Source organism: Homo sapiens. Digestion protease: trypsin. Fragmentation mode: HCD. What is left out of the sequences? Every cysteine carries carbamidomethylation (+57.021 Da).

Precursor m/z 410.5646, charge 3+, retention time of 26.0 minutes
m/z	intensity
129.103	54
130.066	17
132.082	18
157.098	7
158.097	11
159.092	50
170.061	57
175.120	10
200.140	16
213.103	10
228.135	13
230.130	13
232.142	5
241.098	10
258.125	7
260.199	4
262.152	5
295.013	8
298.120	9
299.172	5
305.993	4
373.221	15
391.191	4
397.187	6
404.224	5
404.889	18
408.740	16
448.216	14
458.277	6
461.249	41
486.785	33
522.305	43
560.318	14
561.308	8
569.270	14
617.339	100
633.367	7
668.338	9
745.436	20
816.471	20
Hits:
#1 WAGVAKGVGTQR (99%)
Formula: C54H88N18O15 | Calculated mass: 1228.6677 Da | Error: +3.5 ppm | Cleavages seen: 10 of 11 | Species: Homo sapiens | Observed mass: 1228.672 Da | Order taken from the database: T10-Q11
Peak assignments: y6+ (617.34), internal-GV-CO (129.10), immonium W (159.09), y11++ (522.31), y4+ (461.25), y10++ (486.79), y7+ (745.44), y8+ (816.47), prec-NH3+++ (404.89), internal-AK (200.14), y8++ (408.74), y7++ (373.22), y5+ (560.32), a2+ (230.13), internal-AGV (228.14), y1+ (175.12), internal-GV (157.10), b2+ (258.13), y9++ (458.28), y3+ (404.22), internal-AGVA (299.17)